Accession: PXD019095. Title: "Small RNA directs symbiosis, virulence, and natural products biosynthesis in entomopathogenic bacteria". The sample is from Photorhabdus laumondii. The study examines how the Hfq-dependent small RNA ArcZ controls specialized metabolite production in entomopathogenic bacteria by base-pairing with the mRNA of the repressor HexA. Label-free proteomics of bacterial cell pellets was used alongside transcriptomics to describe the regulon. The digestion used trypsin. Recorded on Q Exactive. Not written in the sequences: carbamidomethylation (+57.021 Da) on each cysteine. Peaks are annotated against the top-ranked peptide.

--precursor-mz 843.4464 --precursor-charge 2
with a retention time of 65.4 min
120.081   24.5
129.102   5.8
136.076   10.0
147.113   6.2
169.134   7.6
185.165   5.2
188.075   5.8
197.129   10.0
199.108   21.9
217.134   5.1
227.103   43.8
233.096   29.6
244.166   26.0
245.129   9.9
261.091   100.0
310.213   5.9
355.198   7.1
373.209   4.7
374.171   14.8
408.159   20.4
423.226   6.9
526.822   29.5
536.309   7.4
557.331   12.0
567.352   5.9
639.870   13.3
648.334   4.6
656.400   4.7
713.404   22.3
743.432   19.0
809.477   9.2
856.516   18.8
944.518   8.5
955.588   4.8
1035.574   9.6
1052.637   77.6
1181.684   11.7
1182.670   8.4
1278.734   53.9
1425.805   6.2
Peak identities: 261.091 b_2; 1052.637 y_10; 1278.734 y_12; 227.103 internal-PE; 233.096 a_2; 526.822 y_10++; 244.166 y_2; 120.081 immonium F; 713.404 y_13++; 199.108 internal-PE-CO; 408.159 b_3; 743.432 y_7; 856.516 y_8; 374.171 internal-EFP; 639.870 y_12++; 557.331 y_5; 1181.684 y_11; 197.129 internal-PV; 245.129 internal-FP; 1182.670 y_11 iso1; 169.134 internal-PV-CO; 536.309 internal-PEPVI; 355.198 y_3-H2O; 423.226 internal-PEPV; 1425.805 y_13; 147.113 y_1; 567.352 internal-PVISVA; 310.213 internal-PVI; 129.102 y_1-H2O; 217.134 internal-FP-CO; 955.588 y_9; 373.209 y_3; 656.400 y_6
Match: MEFPEPVISVAIEPK (high, 99%)
PTMs: none; Theoretical neutral mass: 1684.8746 Da; Share of listed intensity explained: 92%; Protein match: Elongation factor G (fusA, Q7N9B2); Location: 409-423; Order not shown by the fragments: M1-E2, A11-I12